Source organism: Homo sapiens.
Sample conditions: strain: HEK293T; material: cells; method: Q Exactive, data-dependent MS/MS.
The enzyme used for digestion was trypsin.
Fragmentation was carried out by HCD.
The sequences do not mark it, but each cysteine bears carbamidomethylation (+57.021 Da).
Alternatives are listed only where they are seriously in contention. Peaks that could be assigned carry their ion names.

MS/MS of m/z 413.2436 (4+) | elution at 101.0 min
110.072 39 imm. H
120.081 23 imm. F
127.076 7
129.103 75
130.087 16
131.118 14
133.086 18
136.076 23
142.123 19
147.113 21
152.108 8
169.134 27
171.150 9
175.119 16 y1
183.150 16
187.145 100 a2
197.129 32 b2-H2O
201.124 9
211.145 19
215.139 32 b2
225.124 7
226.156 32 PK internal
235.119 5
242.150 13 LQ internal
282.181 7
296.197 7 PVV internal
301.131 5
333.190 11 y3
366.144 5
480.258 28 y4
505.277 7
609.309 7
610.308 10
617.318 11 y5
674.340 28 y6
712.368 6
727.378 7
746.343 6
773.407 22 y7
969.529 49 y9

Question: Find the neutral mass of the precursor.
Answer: The value is 1648.945 Da, the product of (m/z − 1.00728) and 4.

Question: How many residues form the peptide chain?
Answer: The peptide is 15 residues long.

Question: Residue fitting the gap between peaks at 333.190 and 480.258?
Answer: The spacing of 147.068 matches phenylalanine (F), whose residue mass is 147.068.

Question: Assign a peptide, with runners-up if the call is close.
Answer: LTLQPKPVVGHFSAR
Estimated confidence: 99%

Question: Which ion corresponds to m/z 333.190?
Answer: The signal at m/z 333.190 is annotated y3: the last 3 residues (SAR), charge 1+.

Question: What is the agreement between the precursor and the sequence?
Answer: +2.4 ppm, based on a calculated m/z of 413.2426.

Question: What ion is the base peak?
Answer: m/z 187.145 is assigned as a2, that is, the first 2 residues (LT), charge 1+, minus CO.

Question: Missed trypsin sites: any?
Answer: Count: 0.